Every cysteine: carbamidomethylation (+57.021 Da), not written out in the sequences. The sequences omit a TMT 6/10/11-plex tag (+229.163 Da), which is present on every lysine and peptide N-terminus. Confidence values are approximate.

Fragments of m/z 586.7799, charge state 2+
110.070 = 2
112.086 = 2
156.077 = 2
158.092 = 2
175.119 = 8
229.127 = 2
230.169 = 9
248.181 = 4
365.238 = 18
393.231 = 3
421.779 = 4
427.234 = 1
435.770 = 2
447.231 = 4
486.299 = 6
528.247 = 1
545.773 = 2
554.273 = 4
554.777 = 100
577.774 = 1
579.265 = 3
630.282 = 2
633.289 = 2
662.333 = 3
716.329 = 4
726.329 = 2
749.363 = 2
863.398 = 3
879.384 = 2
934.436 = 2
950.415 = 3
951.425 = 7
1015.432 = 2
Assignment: YM(+15.99)GESNAR [99%]
Formula: C45[13C]4H78N13[15N]O17S
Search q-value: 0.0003
Precursor neutral mass: 1171.545 Da
Matched peaks:
- imm. R-17, 112.09
- y1-17, 158.09
- y1, 175.12
- y2-17, 229.13
- intact tag, 230.17
- a1, 365.24
- b1, 393.23
- y4, 447.23
- parent-64^2+, 554.78
- parent-18^2+, 577.77
- y6, 633.29
- b4-64, 662.33
- y7-64, 716.33
- b4, 726.33
- b5-64, 749.36
- b7-64, 934.44

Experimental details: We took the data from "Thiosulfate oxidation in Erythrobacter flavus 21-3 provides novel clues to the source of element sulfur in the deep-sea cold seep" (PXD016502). The sample was obtained from Qipengyuania flava. Sample details: strain: 21-3; genome: CP032228; material: cells; genotype: wild type; medium: 2216E marine broth in artificial seawater. The proteins underwent trypsin digestion. The fragmentation method was HCD, and the measurements were made on Q Exactive Plus.